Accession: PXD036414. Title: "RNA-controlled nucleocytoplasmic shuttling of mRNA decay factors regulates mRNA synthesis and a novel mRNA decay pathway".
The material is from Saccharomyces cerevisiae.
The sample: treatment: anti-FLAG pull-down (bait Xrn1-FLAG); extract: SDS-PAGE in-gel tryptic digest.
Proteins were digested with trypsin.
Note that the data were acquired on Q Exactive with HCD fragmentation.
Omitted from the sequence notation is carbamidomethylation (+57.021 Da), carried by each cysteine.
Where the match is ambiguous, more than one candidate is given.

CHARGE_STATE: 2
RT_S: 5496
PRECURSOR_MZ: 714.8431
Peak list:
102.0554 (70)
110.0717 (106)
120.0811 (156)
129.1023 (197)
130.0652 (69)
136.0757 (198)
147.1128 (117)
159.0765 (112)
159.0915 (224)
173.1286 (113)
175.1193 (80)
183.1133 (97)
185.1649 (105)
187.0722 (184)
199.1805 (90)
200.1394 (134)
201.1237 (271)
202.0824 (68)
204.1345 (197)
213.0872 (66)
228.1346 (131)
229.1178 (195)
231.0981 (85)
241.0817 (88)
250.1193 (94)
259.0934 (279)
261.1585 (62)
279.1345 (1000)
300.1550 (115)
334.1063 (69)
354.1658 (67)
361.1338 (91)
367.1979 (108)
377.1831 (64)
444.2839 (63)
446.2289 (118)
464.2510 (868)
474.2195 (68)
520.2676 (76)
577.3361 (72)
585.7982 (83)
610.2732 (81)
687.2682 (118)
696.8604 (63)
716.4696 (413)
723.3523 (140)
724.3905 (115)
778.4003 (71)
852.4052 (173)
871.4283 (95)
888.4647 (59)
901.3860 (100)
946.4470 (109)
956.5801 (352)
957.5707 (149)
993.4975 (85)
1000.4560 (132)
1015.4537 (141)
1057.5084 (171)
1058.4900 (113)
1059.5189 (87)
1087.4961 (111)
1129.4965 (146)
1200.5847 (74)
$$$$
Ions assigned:
102.0554	a1
120.0811	F immonium
129.1023	y1-18
136.0757	Y immonium
147.1128	y1
204.1345	y2
231.0981	a2
241.0817	b2-18
259.0934	b2
300.1550	int ELG
334.1063	int GEM[Oxidation]
354.1658	b3-18
367.1979	y3
464.2510	y4
577.3361	y5
585.7982	y10(2+)
687.2682	b6-18
1057.5084	y9
Putative peptide: EELGEM[Oxidation]FLPYGK
Conf.: 99%
Theoretical neutral mass: 1427.6643 Da
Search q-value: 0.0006
Observed mass: 1427.672 Da
Order taken from the database: G4-F7